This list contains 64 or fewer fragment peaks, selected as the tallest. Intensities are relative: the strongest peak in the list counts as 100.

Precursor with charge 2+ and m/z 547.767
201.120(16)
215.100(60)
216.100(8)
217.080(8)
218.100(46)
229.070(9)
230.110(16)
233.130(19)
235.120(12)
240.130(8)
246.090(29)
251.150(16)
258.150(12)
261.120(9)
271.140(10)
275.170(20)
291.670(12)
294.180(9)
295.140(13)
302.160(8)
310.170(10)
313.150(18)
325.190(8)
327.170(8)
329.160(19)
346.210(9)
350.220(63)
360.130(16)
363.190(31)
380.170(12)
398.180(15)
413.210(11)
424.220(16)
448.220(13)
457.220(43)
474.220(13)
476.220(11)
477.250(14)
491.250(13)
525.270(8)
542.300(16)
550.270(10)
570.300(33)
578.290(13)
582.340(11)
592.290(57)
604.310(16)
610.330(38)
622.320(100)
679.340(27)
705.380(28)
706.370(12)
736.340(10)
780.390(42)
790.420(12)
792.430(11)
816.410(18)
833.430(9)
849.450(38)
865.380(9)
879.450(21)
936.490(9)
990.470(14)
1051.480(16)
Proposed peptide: NMGGIPTNYK (0.99)
Monoisotopic mass: 1093.5226 Da | Intensity explained: 26% | Bonds covered: 7 of 9 | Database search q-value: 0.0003 | Protein: Succinate dehydrogenase [ubiquinone] flavoprotein subunit, mitochondrial (Sdha, Q920L2) | Protein's organism: Rattus norvegicus | Residues the ladder does not order: N1-M2, Y9-K10
Fragment matches:
- 310.170: y2
- 424.220: y3
- 525.270: y4
- 622.320: y5
- 792.430: y7
- 849.450: y8
- 246.090: b2
- 360.130: b4
- 604.310: y5-H2O
- 218.100: a2
- 295.140: int. PTN-H2O
- 313.150: int. PTN
- 325.190: int. GGIP

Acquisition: The sample is from Rattus norvegicus. The proteins had been digested by trypsin. Recorded on Q Exactive HF-X.